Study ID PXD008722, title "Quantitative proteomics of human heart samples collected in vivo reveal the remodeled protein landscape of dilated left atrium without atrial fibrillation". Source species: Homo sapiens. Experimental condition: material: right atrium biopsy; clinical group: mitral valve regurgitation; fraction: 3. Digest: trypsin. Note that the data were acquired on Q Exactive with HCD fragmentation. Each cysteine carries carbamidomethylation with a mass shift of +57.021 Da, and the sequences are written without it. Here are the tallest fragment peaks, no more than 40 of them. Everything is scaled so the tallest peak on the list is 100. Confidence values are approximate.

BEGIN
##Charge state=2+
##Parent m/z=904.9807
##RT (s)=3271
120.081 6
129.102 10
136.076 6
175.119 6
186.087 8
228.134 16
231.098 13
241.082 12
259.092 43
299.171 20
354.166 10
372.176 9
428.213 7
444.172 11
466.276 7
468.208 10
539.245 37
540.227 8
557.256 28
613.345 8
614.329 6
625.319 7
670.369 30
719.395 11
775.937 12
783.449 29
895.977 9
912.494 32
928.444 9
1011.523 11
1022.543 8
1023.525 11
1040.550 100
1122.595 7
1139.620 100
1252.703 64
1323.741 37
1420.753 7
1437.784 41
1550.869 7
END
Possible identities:
- EEINALVQELGFYRK: 99%
Formula: C82H129N21O25
Error: -0.0 ppm
Bond coverage: 11 of 14
From protein: Selenoprotein M (SELENOM, Q8WWX9)
Location: 103-117
Protein's organism: Homo sapiens
Ions assigned: 120.081 is immonium F, 129.102 is y1-H2O, 136.076 is immonium Y, 186.087 is int(NA), 228.134 is int(IN), 231.098 is a2, 241.082 is b2-H2O, 259.092 is b2, 299.171 is int(INA), 354.166 is b3-H2O, 372.176 is b3, 428.213 is int(EINA), 466.276 is y3, 468.208 is b4-H2O, 539.245 is b5-H2O, 540.227 is b5-NH3, 557.256 is b5, 613.345 is y4, 670.369 is y5, 719.395 is y12++, 775.937 is y13++, 783.449 is y6, 895.977 is p-H2O++, 912.494 is y7, 1022.543 is y8-H2O, 1023.525 is y8-NH3, 1040.550 is y8, 1122.595 is y9-NH3, 1139.620 is y9, 1252.703 is y10, 1323.741 is y11, 1420.753 is y12-NH3, 1437.784 is y12, 1550.869 is y13